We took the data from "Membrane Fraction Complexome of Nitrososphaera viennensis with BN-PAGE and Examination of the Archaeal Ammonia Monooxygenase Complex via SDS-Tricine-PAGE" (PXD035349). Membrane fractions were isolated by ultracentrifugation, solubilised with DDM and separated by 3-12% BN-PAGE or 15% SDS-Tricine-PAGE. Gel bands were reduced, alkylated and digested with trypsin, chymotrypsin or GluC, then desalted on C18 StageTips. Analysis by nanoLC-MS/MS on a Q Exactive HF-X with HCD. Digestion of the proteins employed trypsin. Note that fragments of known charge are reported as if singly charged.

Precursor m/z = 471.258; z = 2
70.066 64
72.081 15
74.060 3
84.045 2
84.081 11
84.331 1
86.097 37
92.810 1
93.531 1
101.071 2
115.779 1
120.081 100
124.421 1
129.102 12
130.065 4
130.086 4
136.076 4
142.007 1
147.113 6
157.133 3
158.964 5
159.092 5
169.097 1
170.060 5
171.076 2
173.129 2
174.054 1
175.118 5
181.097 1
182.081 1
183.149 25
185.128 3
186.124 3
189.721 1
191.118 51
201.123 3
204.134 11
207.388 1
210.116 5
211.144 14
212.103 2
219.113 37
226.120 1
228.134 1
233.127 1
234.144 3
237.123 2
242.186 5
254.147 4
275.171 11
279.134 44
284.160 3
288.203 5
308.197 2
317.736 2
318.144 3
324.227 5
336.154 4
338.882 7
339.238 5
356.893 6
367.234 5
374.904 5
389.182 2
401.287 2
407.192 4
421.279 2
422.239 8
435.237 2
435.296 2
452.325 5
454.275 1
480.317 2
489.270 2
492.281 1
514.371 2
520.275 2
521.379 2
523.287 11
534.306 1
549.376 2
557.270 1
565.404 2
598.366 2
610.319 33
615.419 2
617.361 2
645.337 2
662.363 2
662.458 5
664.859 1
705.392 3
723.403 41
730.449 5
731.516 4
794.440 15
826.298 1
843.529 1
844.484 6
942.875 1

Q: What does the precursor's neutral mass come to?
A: Taking the proton mass 1.00728 off the m/z and then multiplying by 2 gives 940.501 Da.

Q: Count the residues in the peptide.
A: Its length is 9 residues.

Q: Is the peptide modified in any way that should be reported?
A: No modifications to list.

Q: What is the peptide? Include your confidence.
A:
1) FALSTFAGK: 99%

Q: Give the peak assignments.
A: 120.081 imm. F, 191.118 a2, 723.403 y7, 219.113 b2, 86.097 imm. L/I, 610.319 y6, 794.440 y8, 129.102 y1-H2O, 204.134 y2, 84.081 imm. K-NH3, 275.171 y3, 523.287 y5, 422.239 y4, 147.113 y1, 130.086 y1-NH3, 336.154 internal-STF, 407.192 internal-STFA, 74.060 imm. T, 157.133 internal-AL-CO, 186.124 y2-H2O, 201.123 internal-LS, 318.144 internal-STF-H2O, 705.392 y7-H2O, 185.128 internal-AL, 173.129 internal-LS-CO, 520.275 b5, 492.281 a5